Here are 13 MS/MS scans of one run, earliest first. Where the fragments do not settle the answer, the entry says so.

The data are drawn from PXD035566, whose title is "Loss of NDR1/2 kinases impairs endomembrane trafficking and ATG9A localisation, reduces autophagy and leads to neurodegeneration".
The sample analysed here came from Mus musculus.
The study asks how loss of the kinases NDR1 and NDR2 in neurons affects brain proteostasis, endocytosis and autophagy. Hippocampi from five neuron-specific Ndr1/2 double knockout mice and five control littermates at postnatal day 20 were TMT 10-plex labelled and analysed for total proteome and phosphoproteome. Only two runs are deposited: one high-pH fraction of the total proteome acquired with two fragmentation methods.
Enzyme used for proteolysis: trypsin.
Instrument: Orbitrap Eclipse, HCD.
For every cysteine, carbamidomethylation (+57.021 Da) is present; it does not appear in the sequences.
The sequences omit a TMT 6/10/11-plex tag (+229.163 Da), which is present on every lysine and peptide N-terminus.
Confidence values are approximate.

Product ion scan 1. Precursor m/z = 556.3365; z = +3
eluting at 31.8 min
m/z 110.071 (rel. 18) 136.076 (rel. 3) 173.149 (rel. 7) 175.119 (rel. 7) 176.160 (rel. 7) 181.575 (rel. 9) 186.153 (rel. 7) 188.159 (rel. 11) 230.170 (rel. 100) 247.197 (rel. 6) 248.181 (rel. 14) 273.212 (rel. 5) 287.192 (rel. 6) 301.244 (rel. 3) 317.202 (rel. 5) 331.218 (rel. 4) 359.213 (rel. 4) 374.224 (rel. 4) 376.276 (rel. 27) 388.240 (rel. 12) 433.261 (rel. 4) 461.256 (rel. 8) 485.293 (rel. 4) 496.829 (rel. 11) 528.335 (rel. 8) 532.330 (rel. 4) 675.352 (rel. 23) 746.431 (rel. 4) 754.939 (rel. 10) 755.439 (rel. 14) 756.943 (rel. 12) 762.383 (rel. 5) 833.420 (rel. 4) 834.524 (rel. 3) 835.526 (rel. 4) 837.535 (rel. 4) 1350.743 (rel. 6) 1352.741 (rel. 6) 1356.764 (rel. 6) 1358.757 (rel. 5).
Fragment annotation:
y1	376.28
y5²⁺	496.83
b1	287.19
b2	374.22
b3	461.26
b5	675.35
b6	762.38
b7	833.42
a3	433.26
tag ion	230.17
Possible identities: {"GSSVDSATKK": "confident, 99%"}
Monoisotopic mass: 1665.9870 Da | Residues whose order the peaks leave open: V4-D5, T8-K9

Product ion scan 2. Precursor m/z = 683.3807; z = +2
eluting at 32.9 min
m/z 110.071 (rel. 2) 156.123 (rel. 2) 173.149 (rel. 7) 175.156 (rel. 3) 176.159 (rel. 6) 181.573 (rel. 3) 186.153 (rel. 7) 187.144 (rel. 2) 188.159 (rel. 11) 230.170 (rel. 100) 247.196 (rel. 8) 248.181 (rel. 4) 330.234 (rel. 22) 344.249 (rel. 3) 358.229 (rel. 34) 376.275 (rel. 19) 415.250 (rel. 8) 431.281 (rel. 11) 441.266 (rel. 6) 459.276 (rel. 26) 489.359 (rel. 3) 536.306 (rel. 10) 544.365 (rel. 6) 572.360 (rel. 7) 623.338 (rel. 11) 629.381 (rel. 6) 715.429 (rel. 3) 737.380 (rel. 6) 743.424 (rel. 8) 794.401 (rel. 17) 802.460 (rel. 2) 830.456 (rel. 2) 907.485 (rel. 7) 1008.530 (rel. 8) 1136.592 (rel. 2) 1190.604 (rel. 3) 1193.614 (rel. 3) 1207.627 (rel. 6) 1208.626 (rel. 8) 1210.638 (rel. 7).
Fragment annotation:
y1	376.28
y2	536.31
y3	623.34
y4	737.38
y5	794.40
y6	907.49
y7	1008.53
b1	358.23
b2	459.28
b3	572.36
b4	629.38
b5	743.42
b6	830.46
b2-H2O	441.27
a1	330.23
a2	431.28
a3	544.37
a5	715.43
a6	802.46
tag ion	230.17
Possible identities: {"QTIGNSCK": "confident, 99%"}
Monoisotopic mass: 1364.7488 Da | Residues whose order the peaks leave open: none

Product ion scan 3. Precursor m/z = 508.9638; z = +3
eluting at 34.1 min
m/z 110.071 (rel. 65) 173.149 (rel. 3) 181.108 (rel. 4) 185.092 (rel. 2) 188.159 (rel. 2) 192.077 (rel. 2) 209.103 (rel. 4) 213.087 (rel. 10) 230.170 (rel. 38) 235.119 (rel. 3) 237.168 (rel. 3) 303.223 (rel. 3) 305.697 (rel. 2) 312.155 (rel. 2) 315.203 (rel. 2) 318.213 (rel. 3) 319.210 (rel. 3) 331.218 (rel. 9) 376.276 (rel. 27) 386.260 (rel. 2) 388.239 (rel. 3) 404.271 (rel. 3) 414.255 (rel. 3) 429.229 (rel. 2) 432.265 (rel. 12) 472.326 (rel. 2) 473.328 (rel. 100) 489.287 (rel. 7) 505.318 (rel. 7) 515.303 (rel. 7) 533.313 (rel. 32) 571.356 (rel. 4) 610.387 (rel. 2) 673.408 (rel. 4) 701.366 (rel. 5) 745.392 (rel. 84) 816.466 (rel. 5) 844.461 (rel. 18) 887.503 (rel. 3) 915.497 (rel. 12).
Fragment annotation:
y1	376.28
y2	473.33
y2²⁺	237.17
y3	610.39
y3²⁺	305.70
b1	331.22
b2	432.27
b3	533.31
b5	745.39
b6	844.46
b7	915.50
b2-H2O	414.26
b3-H2O	515.30
a1	303.22
a2	404.27
a3	505.32
a6	816.47
a7	887.50
int AH-CO	181.11
int PD-CO	185.09
int AH	209.10
int PD	213.09
int HP	235.12
int PDV	312.16
immonium H	110.07
tag ion	230.17
Possible identities: {"TTTPDVAHPK": "confident, 99%"}
Monoisotopic mass: 1523.8713 Da | Residues whose order the peaks leave open: P4-D5

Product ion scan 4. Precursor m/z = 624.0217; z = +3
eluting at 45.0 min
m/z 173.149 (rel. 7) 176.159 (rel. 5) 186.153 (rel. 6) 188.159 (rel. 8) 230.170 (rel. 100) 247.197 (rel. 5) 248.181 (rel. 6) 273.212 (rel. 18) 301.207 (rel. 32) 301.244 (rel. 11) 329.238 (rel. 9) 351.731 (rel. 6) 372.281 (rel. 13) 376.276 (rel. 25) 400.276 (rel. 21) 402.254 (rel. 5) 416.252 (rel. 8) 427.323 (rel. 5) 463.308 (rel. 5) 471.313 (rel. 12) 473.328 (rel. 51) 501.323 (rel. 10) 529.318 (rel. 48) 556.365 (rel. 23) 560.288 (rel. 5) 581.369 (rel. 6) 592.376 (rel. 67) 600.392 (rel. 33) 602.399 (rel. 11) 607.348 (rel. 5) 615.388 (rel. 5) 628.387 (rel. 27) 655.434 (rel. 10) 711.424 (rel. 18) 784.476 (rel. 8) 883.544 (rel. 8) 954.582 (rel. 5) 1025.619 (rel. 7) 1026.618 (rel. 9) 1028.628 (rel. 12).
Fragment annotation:
y1	376.28
y2	463.31
b2²⁺	351.73
b3²⁺	416.25
tag ion	230.17
Possible identities: {"KDEAVENYSK": "probable, 90%"}
Monoisotopic mass: 1869.0452 Da | Residues whose order the peaks leave open: K1-D2, A4-Y8

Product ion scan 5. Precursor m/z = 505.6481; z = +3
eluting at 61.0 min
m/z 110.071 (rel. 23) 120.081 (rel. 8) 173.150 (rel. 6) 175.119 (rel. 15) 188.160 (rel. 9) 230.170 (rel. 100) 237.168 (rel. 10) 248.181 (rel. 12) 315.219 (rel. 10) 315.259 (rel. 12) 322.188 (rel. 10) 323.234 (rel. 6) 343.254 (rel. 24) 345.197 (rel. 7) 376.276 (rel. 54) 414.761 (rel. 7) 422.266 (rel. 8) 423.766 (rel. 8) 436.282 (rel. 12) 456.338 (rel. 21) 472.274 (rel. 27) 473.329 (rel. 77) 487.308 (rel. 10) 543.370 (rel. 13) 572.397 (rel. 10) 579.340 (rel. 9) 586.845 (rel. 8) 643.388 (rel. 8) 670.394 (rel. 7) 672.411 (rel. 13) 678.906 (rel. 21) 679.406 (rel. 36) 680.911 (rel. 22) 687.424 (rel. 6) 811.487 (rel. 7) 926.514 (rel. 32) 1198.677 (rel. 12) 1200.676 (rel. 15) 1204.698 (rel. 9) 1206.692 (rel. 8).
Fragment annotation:
y1	376.28
y2	473.33
y2²⁺	237.17
y3	572.40
y4	687.42
y5²⁺	422.27
y8²⁺	586.85
b1	343.25
b2	456.34
b3	543.37
b4	672.41
b5²⁺	414.76
b6²⁺	472.27
y4-NH3	670.39
b5-NH3	811.49
b6-NH3	926.51
a1	315.26
tag ion	230.17
Possible identities: {"LLSERDVPK": "confident, 99%"}
Monoisotopic mass: 1513.9234 Da | Residues whose order the peaks leave open: none

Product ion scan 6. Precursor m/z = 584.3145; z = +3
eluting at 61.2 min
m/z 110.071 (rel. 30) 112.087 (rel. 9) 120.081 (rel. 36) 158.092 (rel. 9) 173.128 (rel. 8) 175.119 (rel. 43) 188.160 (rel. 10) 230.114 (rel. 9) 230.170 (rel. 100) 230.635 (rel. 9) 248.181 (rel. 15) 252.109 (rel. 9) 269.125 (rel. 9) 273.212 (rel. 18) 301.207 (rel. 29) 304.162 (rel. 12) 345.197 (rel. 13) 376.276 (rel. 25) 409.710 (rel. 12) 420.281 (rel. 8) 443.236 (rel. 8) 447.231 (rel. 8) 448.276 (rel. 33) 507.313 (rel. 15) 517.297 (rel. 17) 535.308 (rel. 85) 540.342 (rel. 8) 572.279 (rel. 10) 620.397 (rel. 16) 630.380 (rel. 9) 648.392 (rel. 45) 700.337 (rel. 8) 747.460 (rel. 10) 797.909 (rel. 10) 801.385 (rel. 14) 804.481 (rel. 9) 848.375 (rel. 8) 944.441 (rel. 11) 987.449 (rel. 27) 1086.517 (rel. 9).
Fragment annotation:
y1	175.12
y2	304.16
y3²⁺	230.64
y6²⁺	409.71
b1	301.21
b2	448.28
b3	535.31
b4	648.39
b5	747.46
b6	804.48
y1-NH3	158.09
y3-NH3	443.24
y4-NH3	572.28
y5-NH3	700.34
y6-NH3	801.39
y8-NH3	987.45
y9-NH3	1086.52
b3-H2O	517.30
b4-H2O	630.38
a1	273.21
a2	420.28
a3	507.31
a4	620.40
int TQ	230.11
immonium R-NH3	112.09
immonium F	120.08
tag ion	230.17
Possible identities: {"AFSLVGETQERER": "confident, 99%"}
Monoisotopic mass: 1749.9213 Da | Residues whose order the peaks leave open: T8-E10

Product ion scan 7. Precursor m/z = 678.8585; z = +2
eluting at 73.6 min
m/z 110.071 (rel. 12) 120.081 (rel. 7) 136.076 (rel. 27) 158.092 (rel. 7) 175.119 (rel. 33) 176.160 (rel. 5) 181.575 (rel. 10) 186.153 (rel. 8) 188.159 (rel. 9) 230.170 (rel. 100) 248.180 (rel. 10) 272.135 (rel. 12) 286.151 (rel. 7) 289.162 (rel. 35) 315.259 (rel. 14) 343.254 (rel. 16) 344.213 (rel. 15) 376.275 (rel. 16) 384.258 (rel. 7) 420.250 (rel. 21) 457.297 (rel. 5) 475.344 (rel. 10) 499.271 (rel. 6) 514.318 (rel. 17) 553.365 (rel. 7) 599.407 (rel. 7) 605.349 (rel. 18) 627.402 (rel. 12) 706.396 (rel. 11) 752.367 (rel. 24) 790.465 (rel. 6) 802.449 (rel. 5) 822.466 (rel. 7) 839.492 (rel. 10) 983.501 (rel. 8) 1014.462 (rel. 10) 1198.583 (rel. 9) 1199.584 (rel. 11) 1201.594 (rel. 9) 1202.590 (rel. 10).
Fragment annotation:
y1	175.12
y7	752.37
y9	1014.46
b1	343.25
b3	605.35
b4	706.40
b7	983.50
y1-NH3	158.09
y2-NH3	286.15
a1	315.26
immonium F	120.08
immonium Y	136.08
tag ion	230.17
Possible identities: {"IFDTYGGAQR": "probable, 90%", "NLGLYYDNR": "unlikely, 5%"}
More than one sequence is compatible with the scan.
Monoisotopic mass: 1355.7037 Da | Residues whose order the peaks leave open: F2-D3, Y5-G7, A8-Q9

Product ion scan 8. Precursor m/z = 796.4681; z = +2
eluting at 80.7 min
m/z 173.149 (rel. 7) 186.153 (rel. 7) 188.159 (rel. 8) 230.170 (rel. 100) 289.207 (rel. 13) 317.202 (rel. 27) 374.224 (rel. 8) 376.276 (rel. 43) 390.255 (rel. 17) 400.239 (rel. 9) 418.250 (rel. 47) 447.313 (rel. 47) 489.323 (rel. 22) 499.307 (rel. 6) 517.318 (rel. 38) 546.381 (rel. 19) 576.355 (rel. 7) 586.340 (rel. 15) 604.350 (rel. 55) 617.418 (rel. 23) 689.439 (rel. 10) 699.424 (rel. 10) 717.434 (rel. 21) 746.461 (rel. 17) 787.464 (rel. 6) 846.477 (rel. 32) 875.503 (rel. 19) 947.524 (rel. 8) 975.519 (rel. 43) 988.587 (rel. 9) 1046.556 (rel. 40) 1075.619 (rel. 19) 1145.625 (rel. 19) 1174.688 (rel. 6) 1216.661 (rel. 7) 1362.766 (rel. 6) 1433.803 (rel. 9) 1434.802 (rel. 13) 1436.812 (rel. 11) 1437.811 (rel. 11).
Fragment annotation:
y1	376.28
y2	447.31
y3	546.38
y4	617.42
y5	746.46
y6	875.50
y7	988.59
y8	1075.62
y9	1174.69
b1	317.20
b2	418.25
b3	517.32
b4	604.35
b5	717.43
b6	846.48
b7	975.52
b8	1046.56
b9	1145.63
b10	1216.66
b2-H2O	400.24
b3-H2O	499.31
b4-H2O	586.34
b5-H2O	699.42
a1	289.21
a2	390.26
a3	489.32
a4	576.36
a5	689.44
a7	947.52
prec-H2O²⁺	787.46
tag ion	230.17
Possible identities: {"STVSIEEAVAK": "confident, 99%"}
Monoisotopic mass: 1590.9234 Da | Residues whose order the peaks leave open: none

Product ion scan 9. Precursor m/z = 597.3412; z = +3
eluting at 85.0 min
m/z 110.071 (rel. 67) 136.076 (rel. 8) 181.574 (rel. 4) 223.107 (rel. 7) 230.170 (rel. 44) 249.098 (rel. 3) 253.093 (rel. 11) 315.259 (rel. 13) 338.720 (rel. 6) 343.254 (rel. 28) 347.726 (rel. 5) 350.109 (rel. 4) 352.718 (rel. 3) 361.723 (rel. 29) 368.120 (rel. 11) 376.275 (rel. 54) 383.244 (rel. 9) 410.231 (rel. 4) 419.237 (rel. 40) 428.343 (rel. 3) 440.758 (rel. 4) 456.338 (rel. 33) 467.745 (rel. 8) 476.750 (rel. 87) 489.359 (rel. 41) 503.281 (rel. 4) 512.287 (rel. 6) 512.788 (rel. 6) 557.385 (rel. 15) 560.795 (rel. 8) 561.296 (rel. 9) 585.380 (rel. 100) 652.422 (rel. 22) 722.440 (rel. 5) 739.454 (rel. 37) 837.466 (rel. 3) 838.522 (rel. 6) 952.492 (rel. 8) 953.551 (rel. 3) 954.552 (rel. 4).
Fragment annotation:
y1	376.28
y2	489.36
y3	652.42
y4	739.45
y5	838.52
y6	953.55
b1	343.25
b2	456.34
b3	585.38
b4	722.44
b4²⁺	361.72
b5	837.47
b5²⁺	419.24
b6	952.49
b6²⁺	476.75
b4-H2O²⁺	352.72
b5-H2O²⁺	410.23
b6-H2O²⁺	467.75
b8-H2O²⁺	560.80
a1	315.26
a2	428.34
a3	557.39
int HD	253.09
int HDD	368.12
immonium H	110.07
immonium Y	136.08
tag ion	230.17
b8-H2O²⁺ 13C	561.30
Possible identities: {"ILEHDDVSYLK": "confident, 99%"}
Monoisotopic mass: 1789.0027 Da | Residues whose order the peaks leave open: none

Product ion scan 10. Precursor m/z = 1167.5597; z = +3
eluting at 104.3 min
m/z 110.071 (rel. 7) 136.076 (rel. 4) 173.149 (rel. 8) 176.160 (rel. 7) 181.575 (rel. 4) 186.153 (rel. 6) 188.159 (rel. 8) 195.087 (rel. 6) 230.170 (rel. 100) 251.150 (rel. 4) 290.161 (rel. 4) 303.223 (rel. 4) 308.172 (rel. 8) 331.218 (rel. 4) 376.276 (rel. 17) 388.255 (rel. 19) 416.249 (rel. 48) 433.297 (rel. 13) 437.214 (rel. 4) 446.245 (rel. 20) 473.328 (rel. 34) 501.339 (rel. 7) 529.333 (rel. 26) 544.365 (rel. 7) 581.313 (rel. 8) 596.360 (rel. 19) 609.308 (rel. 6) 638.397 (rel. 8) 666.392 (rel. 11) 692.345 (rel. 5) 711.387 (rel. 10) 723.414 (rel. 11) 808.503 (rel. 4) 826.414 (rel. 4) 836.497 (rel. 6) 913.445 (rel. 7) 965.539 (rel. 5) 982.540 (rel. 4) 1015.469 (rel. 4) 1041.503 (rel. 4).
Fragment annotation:
y1	376.28
y2	473.33
y3	544.37
b1	331.22
b2	446.25
b3	609.31
y7-CH4SO	982.54
b4-CH4SO	692.35
a1	303.22
a3	581.31
immonium Y	136.08
tag ion	230.17
Possible identities: {"TDYM[Oxidation]VGSYGPRAEEYEFLTPM[Oxidation]EEAPK": "possible, 60%"}

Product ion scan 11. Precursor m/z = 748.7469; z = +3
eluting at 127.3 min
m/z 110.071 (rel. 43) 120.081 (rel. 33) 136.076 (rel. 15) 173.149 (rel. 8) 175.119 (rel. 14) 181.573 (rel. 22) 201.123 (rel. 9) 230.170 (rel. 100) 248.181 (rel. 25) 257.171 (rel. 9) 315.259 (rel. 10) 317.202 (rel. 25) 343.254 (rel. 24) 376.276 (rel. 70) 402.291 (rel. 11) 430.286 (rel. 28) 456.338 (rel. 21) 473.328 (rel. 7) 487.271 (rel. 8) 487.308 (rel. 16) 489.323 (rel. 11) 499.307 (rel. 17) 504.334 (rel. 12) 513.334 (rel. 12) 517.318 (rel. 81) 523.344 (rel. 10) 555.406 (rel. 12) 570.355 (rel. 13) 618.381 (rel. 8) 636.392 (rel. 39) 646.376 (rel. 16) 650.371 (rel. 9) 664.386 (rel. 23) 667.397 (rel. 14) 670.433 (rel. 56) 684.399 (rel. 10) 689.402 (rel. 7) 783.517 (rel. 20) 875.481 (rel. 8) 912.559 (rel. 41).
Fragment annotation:
y1	376.28
y2	513.33
y2²⁺	257.17
y3	570.36
y4	684.40
b1	343.25
b2	456.34
b3	555.41
b4	670.43
b5	783.52
b6	912.56
a1	315.26
int LS	201.12
immonium H	110.07
immonium F	120.08
tag ion	230.17
Possible identities: {"LLVDLELSDGFENGHK": "confident, 99%"}
Monoisotopic mass: 2243.2203 Da | Residues whose order the peaks leave open: L7-E12

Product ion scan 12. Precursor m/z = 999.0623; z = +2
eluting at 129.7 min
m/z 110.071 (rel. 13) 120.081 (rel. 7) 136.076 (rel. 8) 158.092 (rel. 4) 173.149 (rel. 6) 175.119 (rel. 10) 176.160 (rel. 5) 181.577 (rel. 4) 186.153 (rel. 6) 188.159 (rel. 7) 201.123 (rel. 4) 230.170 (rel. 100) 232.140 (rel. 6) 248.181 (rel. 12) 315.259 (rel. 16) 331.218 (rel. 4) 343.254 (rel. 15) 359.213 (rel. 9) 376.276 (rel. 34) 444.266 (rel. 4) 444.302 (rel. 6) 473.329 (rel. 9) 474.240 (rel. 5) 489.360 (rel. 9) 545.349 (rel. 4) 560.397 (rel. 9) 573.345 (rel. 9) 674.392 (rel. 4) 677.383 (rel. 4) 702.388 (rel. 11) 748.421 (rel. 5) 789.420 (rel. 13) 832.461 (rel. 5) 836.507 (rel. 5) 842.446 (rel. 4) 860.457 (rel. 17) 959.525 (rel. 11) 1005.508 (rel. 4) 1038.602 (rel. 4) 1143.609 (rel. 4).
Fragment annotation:
y1	376.28
y2	489.36
y3	560.40
y5	836.51
y7	1038.60
b1	343.25
b2	444.30
b3	573.35
b4	702.39
b5	789.42
b6	860.46
b7	959.53
b6-H2O	842.45
b9-H2O	1143.61
a1	315.26
a3	545.35
a4	674.39
a6	832.46
int VT	201.12
immonium F	120.08
tag ion	230.17
Possible identities: {"ITEESAVTTFEALK": "confident, 99%"}
Monoisotopic mass: 1996.1134 Da | Residues whose order the peaks leave open: F10-E11

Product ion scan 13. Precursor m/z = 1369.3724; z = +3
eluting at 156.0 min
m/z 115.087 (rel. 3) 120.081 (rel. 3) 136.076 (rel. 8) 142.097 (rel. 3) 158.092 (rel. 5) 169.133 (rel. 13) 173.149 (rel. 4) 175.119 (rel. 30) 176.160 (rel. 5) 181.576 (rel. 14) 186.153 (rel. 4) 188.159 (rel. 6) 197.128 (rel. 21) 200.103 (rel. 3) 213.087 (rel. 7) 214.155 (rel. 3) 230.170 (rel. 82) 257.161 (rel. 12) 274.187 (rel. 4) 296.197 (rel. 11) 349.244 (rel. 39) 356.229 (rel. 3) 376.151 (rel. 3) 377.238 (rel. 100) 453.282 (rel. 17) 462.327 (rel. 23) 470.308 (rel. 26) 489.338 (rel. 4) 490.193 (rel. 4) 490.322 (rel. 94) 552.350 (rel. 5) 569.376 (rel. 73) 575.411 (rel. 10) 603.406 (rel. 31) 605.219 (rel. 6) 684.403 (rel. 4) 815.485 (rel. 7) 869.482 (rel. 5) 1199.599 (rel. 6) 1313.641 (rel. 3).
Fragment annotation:
y1	175.12
y2	274.19
y4	470.31
y5	569.38
y6	684.40
y8	869.48
y12	1199.60
y13	1313.64
b1	377.24
b2	490.32
b3	603.41
b5	815.49
y1-NH3	158.09
y2-NH3	257.16
y3-NH3	356.23
y4-NH3	453.28
y5-NH3	552.35
a1	349.24
a2	462.33
a3	575.41
int VP-CO	169.13
int VP	197.13
int QA	200.10
int PD	213.09
int VPV	296.20
int PDY	376.15
int PDYN	490.19
int PDYND	605.22
immonium F	120.08
immonium Y	136.08
tag ion	230.17
Possible identities: {"FLIPDYNDEIRQAQLQELTYLNGGSENADVPVVR": "probable, 90%"}
Monoisotopic mass: 4105.0959 Da | Residues whose order the peaks leave open: P4-D5, Y6-L21, G23-E26, N27-A28, P31-V32